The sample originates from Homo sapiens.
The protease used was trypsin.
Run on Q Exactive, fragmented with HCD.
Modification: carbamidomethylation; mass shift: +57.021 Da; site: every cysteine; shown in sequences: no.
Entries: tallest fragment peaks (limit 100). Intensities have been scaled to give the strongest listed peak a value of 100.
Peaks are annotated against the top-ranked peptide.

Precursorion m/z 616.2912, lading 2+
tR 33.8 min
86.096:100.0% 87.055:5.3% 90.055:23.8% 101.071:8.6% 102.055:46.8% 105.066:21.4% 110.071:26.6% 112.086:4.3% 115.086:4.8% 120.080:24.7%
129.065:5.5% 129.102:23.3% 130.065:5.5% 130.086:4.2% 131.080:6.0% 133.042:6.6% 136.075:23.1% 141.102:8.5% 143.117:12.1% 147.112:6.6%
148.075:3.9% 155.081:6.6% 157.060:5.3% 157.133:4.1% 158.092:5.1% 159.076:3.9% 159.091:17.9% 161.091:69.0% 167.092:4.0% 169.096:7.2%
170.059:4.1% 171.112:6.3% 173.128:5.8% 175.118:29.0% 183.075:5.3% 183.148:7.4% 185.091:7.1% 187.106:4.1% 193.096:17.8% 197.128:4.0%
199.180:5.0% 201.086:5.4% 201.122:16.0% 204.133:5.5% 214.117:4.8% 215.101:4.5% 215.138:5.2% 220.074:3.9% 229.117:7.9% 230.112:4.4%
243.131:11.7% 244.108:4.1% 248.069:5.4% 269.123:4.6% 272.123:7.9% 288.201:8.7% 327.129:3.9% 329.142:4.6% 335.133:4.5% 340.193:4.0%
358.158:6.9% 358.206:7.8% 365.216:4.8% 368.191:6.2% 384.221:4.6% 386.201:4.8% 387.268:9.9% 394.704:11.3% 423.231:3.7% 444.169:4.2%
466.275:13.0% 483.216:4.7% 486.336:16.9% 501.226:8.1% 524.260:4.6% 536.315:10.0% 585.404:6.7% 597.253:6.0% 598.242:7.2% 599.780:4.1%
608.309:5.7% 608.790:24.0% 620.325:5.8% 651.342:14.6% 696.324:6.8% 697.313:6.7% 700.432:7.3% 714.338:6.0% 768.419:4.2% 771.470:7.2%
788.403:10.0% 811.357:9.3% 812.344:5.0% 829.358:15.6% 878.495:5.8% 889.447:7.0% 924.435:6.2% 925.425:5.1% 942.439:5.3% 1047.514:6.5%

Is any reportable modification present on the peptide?
No, nothing to report.

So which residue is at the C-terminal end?
A (alanine).

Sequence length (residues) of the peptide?
It contains 13 residues.

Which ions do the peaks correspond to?
y1 at 90.055, y2 at 161.091, b2 at 129.065, b3 at 230.112, b5 at 386.201, b6 at 501.226, b8 at 714.338, b9 at 829.358, b10 at 942.439, y3-H2O at 272.123, b4-H2O at 269.123, b5-H2O at 368.191, b6-H2O at 483.216, b7-NH3 at 598.242, b8-H2O at 696.324, b8-NH3 at 697.313, b9-H2O at 811.357, b9-NH3 at 812.344, b10-H2O at 924.435, b10-NH3 at 925.425, a2 at 101.071, a5 at 358.206, internal VDN at 329.142, internal DLE at 358.158, internal DNVD at 444.169, immonium L/I at 86.096, immonium N at 87.055, immonium E at 102.055

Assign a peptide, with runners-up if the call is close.
* AGTGVDNVDLEAA - almost certain